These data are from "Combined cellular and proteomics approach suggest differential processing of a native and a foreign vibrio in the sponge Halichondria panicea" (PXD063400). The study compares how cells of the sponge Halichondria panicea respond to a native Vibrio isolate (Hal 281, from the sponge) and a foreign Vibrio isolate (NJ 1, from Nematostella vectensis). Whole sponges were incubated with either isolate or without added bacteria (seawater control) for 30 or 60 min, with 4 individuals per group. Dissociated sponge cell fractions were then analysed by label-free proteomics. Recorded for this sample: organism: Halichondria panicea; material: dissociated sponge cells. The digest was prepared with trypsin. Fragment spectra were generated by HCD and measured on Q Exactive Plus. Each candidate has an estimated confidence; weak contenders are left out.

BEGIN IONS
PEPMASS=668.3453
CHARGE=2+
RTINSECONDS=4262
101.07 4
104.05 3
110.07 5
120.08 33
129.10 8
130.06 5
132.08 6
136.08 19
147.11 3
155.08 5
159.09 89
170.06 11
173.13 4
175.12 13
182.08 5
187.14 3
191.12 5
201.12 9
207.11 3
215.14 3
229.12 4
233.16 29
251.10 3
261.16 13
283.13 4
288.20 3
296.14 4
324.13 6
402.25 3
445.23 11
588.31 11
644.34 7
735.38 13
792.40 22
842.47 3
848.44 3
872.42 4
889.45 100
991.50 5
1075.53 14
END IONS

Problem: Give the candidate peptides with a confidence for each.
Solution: FLWPGFGENIR (confident)

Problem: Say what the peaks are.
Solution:
ion	m/z
immonium F	120.08
internal PG	155.08
immonium W	159.09
y1	175.12
a2	233.16
b2	261.16
y2	288.20
y8 2+	445.23
y5	588.31
y6	735.38
y7	792.40
y8-NH3	872.42
y8	889.45
y9	1075.53

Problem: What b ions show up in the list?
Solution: b2.

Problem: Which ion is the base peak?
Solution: m/z 889.45 is assigned as y8, that is, the last 8 residues (PGFGENIR), charge 1+.